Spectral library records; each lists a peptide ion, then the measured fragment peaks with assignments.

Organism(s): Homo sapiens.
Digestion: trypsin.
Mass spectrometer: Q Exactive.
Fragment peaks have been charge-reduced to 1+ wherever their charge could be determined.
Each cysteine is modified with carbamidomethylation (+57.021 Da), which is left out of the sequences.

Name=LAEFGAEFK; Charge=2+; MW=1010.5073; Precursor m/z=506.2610
No.	Mass	relative abundance	annotation
1	70.066	20
2	70.937	4
3	72.081	45
4	74.060	8
5	84.045	10	immonium E-H2O
6	84.081	19	immonium K-NH3
7	86.097	100	immonium L/I
8	88.040	4
9	101.071	6	internal-GA-CO
10	102.055	14	immonium E
11	102.092	1
12	110.071	12
13	115.087	1
14	116.071	24
15	120.081	35	immonium F
16	129.066	2	internal-GA
17	129.102	19	y1-H2O
18	130.086	5	y1-NH3
19	136.076	6
20	147.113	9	y1
21	157.076	1
22	157.133	22	a2
23	159.953	2
24	169.097	2
25	173.092	2	internal-AE-CO
26	175.119	2
27	178.053	1
28	179.038	1
29	185.128	18	b2
30	185.164	1
31	187.107	4
32	200.140	3
33	201.087	3	internal-AE
34	201.123	2
35	211.009	1
36	215.102	3
37	239.150	5
38	249.123	1	internal-EF-CO
39	258.108	2	internal-GAE
40	263.140	2
41	277.118	1	internal-EF
42	294.181	8	y2
43	314.173	1	b3
44	359.171	1
45	369.258	1
46	387.164	1
47	405.172	1
48	405.218	1
49	419.997	1
50	455.623	1
51	551.281	5	y5
52	556.272	1
53	581.262	2
54	596.358	1
55	639.837	1
56	696.364	5
57	698.350	4	y6
58	749.357	2
59	810.453	5
60	827.395	1	y7
61	895.495	6
62	898.427	2	y8
Estimated confidence: high

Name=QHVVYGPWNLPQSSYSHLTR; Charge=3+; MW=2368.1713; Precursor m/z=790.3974
No.	Mass	relative abundance	annotation
1	197.045	1
2	199.661	1
3	221.102	3
4	226.118	3	internal-PQ
5	226.155	1
6	244.165	2
7	248.113	6	b2-H2O
8	249.098	14	b2-NH3
9	266.126	2	b2
10	276.169	2	y2
11	284.137	2
12	293.642	1
13	313.153	1	internal-PQS
14	347.187	2	b3-H2O
15	348.166	7	b3-NH3
16	353.685	2
17	365.194	7	b3
18	380.945	2
19	391.201	2	b7(2+)
20	398.183	8	internal-PWN
21	446.251	3	b4-H2O
22	447.235	3	b4-NH3
23	455.203	2	internal-GPWN
24	476.230	2
25	511.265	1	internal-PWNL
26	532.266	2	b9-H2O(2+)
27	541.268	3	b9(2+)
28	568.286	2
29	609.319	2	b5-H2O
30	613.344	2	y5
31	627.326	2	b5
32	638.262	2
33	667.315	2	b6-NH3
34	684.348	7	b6
35	731.367	1
36	732.363	1
37	736.871	2
38	745.869	2
39	776.405	2	y6
40	863.440	6	y7
41	949.468	2	b8-H2O
42	950.472	16	y8
43	967.476	3	b8
44	1047.788	1
45	1063.501	7	b9-H2O
46	1078.532	3	y9
47	1118.484	1
48	1157.566	2	y10-H2O
49	1175.580	100	y10
50	1288.672	2	y11
51	1402.724	2	y12
52	1584.541	2
Estimated confidence: high